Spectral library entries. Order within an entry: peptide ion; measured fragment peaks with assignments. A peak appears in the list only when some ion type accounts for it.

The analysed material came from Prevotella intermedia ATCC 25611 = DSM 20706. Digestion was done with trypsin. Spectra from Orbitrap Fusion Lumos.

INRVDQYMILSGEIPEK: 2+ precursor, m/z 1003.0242
129.102 4 y1-H2O
130.086 3 y1-NH3
136.076 1 imm. Y
147.112 14 y1
199.107 9 PE-CO internal
227.102 21 PE internal
228.134 2 b2
258.145 9 y2-H2O
274.103 4 SGE internal
276.155 10 y2
355.197 6 y3-H2O
373.208 100 y3
384.236 2 b3
387.187 4 LSGE internal
486.292 12 y4
510.751 4 b8 2+
567.292 6 b9 2+
598.331 17 b5
623.832 1 b10 2+
658.345 1 b11-H2O 2+
672.355 3 y6
726.388 5 b6
759.388 6 y7
872.473 4 y8
889.452 7 b7
992.499 2 a8
994.023 2 prec-H2O 2+
994.511 4 prec-NH3 2+
1020.493 17 b8
1105.578 6 a9
1133.576 21 b9
1218.663 3 a10
1246.659 12 b10
1333.691 5 b11
1390.706 6 b12
1407.716 3 y12
1491.761 11 a13
1501.739 2 b13-H2O
1519.755 64 b13
1604.843 26 a14
1632.838 34 b14
1858.944 2 b16
Certainty: very high

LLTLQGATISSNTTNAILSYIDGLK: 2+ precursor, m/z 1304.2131
199.180 28 a2
227.175 39 b2
251.100 26 SY internal
310.212 65 b3-H2O
317.219 28 y3
328.223 64 b3
423.295 34 b4-H2O
432.247 28 y4
456.281 32 LTLQ internal
545.328 55 y5
708.390 30 y6
780.460 29 b8-H2O
795.425 73 y7
908.507 91 y8
1021.589 59 y9
1609.841 41 y15
1696.875 100 y16
1910.988 36 y18
Certainty: very high

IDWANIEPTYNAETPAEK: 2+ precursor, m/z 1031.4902
159.092 72 imm. W
186.087 12 AN internal
200.139 9 NI-CO internal
228.134 9 NI internal
229.118 8 b2
258.124 12 WA internal
258.145 6 y2-H2O
274.119 6 DW-CO internal
276.155 8 y2
298.140 14 PAE internal
299.172 10 ANI internal
302.114 19 DW internal
347.193 6 y3
357.177 9 NIE internal
372.167 20 WAN internal
373.151 16 DWA internal
415.198 27 b3
426.234 5 y4-H2O
428.214 5 ANIE internal
444.246 88 y4
476.214 8 PTYN internal
485.251 7 WANI internal
486.235 19 b4
487.194 18 DWAN internal
527.282 10 y5-H2O
545.293 39 y5
547.251 10 PTYNA internal
572.283 7 a5
583.251 25 b5-NH3
600.278 31 b5
656.324 6 y6-H2O
674.335 13 y6
676.293 13 PTYNAE internal
696.335 7 b6-NH3
713.362 16 b6
745.372 17 y7
825.379 6 b7-NH3
842.398 6 b7
859.415 17 y8
1022.478 10 y9
1123.525 6 y10
1202.567 10 y11-H2O
1220.577 100 y11
1331.609 19 y12-H2O
1349.619 42 y12
1462.703 10 y13
1576.745 11 y14
Certainty: very high